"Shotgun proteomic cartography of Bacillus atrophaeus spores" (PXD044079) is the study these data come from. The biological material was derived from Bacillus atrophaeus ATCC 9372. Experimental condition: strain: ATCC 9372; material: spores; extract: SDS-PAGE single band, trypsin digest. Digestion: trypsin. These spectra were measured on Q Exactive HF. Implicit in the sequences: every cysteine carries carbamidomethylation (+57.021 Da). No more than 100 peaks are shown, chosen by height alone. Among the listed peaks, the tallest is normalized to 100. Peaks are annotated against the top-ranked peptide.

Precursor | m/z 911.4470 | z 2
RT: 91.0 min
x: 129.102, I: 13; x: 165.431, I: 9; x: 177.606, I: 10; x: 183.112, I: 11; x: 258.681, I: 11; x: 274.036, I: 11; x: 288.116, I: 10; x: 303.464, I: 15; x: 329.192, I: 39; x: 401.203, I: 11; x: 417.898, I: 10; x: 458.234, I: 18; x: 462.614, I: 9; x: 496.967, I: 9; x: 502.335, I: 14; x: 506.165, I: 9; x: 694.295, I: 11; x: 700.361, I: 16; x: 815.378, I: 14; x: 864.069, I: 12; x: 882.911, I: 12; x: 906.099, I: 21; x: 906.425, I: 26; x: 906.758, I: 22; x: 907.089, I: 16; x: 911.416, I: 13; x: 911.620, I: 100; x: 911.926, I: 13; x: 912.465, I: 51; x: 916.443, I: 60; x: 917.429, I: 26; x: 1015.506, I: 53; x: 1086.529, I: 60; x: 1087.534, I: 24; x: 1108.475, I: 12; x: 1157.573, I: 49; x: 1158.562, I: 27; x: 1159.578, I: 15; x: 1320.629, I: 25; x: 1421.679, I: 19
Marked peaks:
- y3+, 329.192
- y4+, 458.234
- y6+, 700.361
- y7+, 815.378
- y8+, 916.443
- y9+, 1015.506
- y10+, 1086.529
- y11+, 1157.573
- y12+, 1320.629
- y13+, 1421.679
- b4+, 401.203
- b2-H2O+, 183.112
- SAE internal, 288.116
- y10+ iso1, 1087.534
Candidate peptides:
- ISAETYAAVTDIEEPGR (0.99)
Molecular formula: C78H124N20O30
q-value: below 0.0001
Protein: Lon protease (lon, A0ABM5LZH6)
Observed mass: 1820.879 Da
Order taken from the database: I1-E4, I12-E13, P15-R17